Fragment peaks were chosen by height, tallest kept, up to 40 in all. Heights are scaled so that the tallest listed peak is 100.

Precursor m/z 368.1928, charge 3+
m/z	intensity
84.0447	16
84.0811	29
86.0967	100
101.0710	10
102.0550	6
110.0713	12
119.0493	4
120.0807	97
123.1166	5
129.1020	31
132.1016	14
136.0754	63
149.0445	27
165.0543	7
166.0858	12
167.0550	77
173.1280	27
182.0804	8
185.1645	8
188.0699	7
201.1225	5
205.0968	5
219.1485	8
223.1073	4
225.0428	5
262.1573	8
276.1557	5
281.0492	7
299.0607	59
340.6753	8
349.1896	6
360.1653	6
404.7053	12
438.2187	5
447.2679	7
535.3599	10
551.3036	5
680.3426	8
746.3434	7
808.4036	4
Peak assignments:
mz,ion
132.1016,y1
438.2187,b4
551.3036,b5
276.1557,b5++
680.3426,b6
340.6753,b6++
808.4036,b7
404.7053,b7++
84.0447,Imm-E-H2O
86.0967,Imm-L/I
101.0710,Imm-Q
102.0550,Imm-E
110.0713,Imm-H
136.0754,Imm-Y
Likeliest peptide: SRHGLEQYL
Certainty: confident
Modified residues: none
Elemental formula: C48H75N15O15
Monoisotopic mass: 1101.5567 Da
Bonds covered: 5 of 8
Protein match: Guided entry of tail-anchored proteins factor CAMLG (CAMLG, P49069)
Protein positions: 148-156
Species: Homo sapiens
Stretches of unproven order: S1-G4

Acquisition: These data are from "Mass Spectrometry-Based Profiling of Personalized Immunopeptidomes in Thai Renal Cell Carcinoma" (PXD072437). Species sampled: Homo sapiens. Conditions of this sample: material: kidney tumour tissue; clinical group: renal cell carcinoma; extract: HLA class I immunopeptides (W6/32 immunoprecipitation); fraction: 3. The analysis was done without digesting the sample with a protease. MS used: Q Exactive HF.